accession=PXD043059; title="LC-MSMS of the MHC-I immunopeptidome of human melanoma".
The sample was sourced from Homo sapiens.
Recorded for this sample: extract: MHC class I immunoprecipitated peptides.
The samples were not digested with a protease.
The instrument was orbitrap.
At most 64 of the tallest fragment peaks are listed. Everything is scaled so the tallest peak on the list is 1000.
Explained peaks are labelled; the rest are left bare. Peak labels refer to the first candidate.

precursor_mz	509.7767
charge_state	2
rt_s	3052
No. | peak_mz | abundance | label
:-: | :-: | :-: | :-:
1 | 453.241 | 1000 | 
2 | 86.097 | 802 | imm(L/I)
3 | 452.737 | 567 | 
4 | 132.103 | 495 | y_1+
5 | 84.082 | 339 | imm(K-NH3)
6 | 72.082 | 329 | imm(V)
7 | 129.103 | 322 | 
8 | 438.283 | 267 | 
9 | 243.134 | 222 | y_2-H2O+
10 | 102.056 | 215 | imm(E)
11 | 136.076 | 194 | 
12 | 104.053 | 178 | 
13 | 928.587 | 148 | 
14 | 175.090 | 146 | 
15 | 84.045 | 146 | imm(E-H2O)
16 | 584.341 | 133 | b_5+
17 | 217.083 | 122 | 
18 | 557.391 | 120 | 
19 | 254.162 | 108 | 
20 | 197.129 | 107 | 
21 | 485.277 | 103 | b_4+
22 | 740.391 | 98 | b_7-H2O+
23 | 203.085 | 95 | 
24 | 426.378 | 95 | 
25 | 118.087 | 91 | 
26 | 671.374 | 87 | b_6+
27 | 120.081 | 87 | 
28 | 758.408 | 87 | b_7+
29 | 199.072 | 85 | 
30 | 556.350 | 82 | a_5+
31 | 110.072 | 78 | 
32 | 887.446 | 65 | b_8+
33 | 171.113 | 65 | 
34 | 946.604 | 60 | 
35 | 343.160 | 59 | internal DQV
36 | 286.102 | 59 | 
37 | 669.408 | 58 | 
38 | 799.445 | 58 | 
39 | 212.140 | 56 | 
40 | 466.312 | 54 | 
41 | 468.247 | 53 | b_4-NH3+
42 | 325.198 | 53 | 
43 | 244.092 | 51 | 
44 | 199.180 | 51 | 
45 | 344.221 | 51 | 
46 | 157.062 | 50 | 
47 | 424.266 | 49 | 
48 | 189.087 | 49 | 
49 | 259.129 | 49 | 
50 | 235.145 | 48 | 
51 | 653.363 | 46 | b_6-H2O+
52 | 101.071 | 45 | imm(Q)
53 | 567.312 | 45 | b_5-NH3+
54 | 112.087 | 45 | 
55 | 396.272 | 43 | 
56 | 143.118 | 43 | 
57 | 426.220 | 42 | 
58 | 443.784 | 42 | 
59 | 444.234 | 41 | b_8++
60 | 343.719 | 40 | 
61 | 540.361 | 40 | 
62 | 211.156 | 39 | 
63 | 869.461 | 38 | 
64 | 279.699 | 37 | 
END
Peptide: KLDQVSSEI, probability 99%
Chemical formula: C43H75N11O17 | Calculated monoisotopic mass: 1017.5342 Da | Mass error: +4.5 ppm | Explained intensity: 41% | Bond coverage: 5 of 8 | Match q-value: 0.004 | Protein: Very-long-chain 3-oxoacyl-CoA reductase (HSD17B12, Q53GQ0) | Taxon: Homo sapiens | Neutral mass: 1017.539 Da